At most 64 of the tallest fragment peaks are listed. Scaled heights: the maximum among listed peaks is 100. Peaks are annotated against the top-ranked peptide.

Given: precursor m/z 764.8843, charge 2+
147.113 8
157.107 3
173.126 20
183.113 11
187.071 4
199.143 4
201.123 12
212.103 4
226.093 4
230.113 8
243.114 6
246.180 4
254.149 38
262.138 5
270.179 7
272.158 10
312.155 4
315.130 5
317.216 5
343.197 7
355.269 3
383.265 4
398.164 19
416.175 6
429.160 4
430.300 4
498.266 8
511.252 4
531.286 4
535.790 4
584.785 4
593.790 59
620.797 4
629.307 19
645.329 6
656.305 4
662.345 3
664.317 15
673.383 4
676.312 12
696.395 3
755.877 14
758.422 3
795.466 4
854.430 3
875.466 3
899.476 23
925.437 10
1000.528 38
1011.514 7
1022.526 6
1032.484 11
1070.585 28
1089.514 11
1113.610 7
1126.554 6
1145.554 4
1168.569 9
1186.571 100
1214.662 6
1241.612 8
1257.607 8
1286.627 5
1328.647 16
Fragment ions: y1 at 147.113, a2 at 173.126, b2-18 at 183.113, b2 at 201.123, int SAA-18 at 212.103, int SAA at 230.113, b3-18 at 254.149, y2 at 262.138, b3 at 272.158, b4 at 343.197, int PSED at 429.160, y4 at 498.266, b11^2+ at 584.785, y10^2+ at 593.790, y11-17^2+ at 620.797, y11^2+ at 629.307, y5 at 645.329, y12-17^2+ at 656.305, p-18^2+ at 755.877, y6 at 758.422, y9 at 1089.514, b11 at 1168.569, y10 at 1186.571, y11 at 1257.607, y12 at 1328.647
Match: LSAAPSEDLFHVDK (99%)
Molecular formula: C68H105N17O23
Calculated monoisotopic mass: 1527.7569 Da
Mass error: -1.9 ppm
Matched intensity: 57%
Backbone bonds with an ion: 10 of 13
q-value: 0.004
Observed mass: 1527.754 Da
Specificity: one end was not made by the enzyme

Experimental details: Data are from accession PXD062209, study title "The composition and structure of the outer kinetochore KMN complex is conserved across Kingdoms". The sample was sourced from Arabidopsis thaliana. The sample: material: cell suspension culture; extract: GSrhino affinity purification, on-bead digest. The proteins had been digested by trypsin. The instrument in this experiment was Q Exactive.